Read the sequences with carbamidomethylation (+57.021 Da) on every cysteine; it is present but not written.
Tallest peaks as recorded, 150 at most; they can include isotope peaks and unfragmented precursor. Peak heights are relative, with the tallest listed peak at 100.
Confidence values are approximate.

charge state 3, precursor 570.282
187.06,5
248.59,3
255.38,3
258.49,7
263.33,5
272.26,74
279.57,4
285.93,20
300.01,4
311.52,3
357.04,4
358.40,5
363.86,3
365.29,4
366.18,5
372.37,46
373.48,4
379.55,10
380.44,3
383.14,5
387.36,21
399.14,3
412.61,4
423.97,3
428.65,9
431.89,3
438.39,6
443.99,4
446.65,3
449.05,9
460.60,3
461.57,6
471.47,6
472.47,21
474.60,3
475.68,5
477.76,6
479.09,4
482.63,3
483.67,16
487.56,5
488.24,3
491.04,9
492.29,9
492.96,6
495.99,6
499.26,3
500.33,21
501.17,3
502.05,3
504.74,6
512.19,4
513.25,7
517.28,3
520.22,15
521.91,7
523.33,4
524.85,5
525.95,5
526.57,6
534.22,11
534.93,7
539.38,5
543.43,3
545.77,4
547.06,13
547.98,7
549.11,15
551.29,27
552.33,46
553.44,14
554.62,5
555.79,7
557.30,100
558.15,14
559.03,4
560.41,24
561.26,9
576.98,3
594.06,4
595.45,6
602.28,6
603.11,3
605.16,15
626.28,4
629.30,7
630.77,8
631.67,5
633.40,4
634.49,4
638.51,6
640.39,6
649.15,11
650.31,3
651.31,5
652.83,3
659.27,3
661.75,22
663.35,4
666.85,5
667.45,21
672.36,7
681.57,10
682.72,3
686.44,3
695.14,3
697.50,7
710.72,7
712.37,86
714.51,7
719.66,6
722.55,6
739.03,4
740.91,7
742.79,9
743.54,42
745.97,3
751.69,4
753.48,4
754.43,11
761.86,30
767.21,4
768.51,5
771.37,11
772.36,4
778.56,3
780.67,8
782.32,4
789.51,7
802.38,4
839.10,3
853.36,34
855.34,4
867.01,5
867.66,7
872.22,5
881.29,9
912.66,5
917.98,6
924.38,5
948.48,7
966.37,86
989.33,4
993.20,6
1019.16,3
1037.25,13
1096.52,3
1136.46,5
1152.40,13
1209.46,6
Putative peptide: DAVYAFDAIWGIDPR
Certainty: high, 99%
Modifications: none; Formula: C80H113N19O23; Calculated monoisotopic mass: 1707.8257 Da; Matched intensity: 49%; Observed mass: 1707.824 Da
Fragment assignments: 272.26 [y2], 387.36 [y3], 500.33 [y4], 557.30 [y5], 743.54 [y6], 372.37 [y6(2+)], 428.65 [y7(2+)], 712.37 [y12(2+)], 761.86 [y13(2+)], 187.06 [b2], 285.93 [b3], 449.05 [b4], 520.22 [b5], 667.45 [b6], 782.32 [b7], 853.36 [b8], 966.37 [b9], 483.67 [b9(2+)], 1152.40 [b10], 1209.46 [b11], 605.16 [b11(2+)], 661.75 [b12(2+)], 649.15 [b6-18], 492.29 [a5], 501.17 [y4 13C], 558.15 [y5 13C], 650.31 [b6-18 13C]

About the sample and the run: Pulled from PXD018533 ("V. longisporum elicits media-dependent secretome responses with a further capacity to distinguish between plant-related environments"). The sample was obtained from Verticillium longisporum. The digest was prepared with trypsin. Data were collected with CID fragmentation on LTQ Orbitrap Velos. Fragment tolerance: 0.5 m/z.